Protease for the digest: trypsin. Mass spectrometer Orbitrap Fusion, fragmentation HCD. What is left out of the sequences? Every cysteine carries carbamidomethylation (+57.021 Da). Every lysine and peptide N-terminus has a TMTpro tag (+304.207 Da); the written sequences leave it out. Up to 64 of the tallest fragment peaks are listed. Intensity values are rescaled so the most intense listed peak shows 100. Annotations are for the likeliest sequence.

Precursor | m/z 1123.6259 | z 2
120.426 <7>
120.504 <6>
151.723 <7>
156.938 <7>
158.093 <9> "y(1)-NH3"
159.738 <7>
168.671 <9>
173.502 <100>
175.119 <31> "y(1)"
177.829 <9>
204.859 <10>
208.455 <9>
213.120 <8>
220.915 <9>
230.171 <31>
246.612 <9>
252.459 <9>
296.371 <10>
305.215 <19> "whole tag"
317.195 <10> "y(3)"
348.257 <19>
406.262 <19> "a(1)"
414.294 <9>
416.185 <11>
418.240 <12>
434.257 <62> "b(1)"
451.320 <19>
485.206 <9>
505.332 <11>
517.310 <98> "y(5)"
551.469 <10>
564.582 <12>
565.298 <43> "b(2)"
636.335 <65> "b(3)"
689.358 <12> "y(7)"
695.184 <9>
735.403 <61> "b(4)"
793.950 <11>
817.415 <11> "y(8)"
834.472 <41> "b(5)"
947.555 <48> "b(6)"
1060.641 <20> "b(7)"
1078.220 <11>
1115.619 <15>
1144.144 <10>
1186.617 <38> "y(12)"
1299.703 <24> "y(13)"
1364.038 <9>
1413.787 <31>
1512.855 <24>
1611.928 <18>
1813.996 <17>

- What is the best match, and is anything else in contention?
  EMAVVLLANLAQGDSLAAR
Match probability: 99%
Next best: none found

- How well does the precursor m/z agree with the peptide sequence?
  Theoretical m/z = 1123.6285, thus error = -2.3 ppm.

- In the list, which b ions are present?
  b1, b2, b3, b4, b5, b6 and b7.

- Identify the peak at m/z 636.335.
  m/z 636.335, ion b(3), the first 3 residues (EMA), charge 1+.